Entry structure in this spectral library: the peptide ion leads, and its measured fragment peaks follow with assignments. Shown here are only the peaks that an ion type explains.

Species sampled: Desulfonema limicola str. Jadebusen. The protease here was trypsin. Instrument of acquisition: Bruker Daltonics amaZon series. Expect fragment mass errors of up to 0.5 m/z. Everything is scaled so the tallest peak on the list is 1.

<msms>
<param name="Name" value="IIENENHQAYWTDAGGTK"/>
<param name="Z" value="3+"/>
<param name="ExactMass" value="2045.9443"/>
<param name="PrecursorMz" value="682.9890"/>
<data>
  <p mz="227.22" intensity="0.135" ann="b2"/>
  <p mz="548.43" intensity="0.183" ann="y6"/>
  <p mz="606.94" intensity="0.386" ann="b10^2"/>
  <p mz="649.56" intensity="0.462" ann="y7"/>
  <p mz="667.81" intensity="0.127" ann="y12^2"/>
  <p mz="677.36" intensity="1.000" ann="prec-H2O^3"/>
  <p mz="725.01" intensity="0.335" ann="y13^2"/>
  <p mz="741.41" intensity="0.202" ann="b12-H2O^2"/>
  <p mz="750.49" intensity="0.260" ann="b12^2"/>
  <p mz="835.53" intensity="0.426" ann="y8"/>
  <p mz="846.41" intensity="0.214" ann="y15^2"/>
  <p mz="862.96" intensity="0.120" ann="b15-H2O^2"/>
  <p mz="902.13" intensity="0.863" ann="y16-H2O^2"/>
  <p mz="967.61" intensity="0.148" ann="y17^2"/>
  <p mz="1614.87" intensity="0.249" ann="b13"/>
  <p mz="1820.95" intensity="0.933" ann="y16"/>
</data>
</msms>
Probability: 0.99

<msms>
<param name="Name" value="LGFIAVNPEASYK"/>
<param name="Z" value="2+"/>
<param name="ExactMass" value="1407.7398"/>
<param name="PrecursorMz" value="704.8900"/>
<data>
  <p mz="397.46" intensity="0.166" ann="y3"/>
  <p mz="502.31" intensity="0.667" ann="b5"/>
  <p mz="601.59" intensity="0.713" ann="b6"/>
  <p mz="619.67" intensity="0.366" ann="y11^2"/>
  <p mz="677.41" intensity="0.117" ann="y6-NH3"/>
  <p mz="694.53" intensity="1.000" ann="y6"/>
  <p mz="698.55" intensity="0.623" ann="b7-NH3"/>
  <p mz="808.58" intensity="0.925" ann="y7"/>
  <p mz="907.58" intensity="0.511" ann="y8"/>
  <p mz="978.61" intensity="0.518" ann="y9"/>
  <p mz="1012.59" intensity="0.104" ann="b10"/>
</data>
</msms>
Probability: 0.99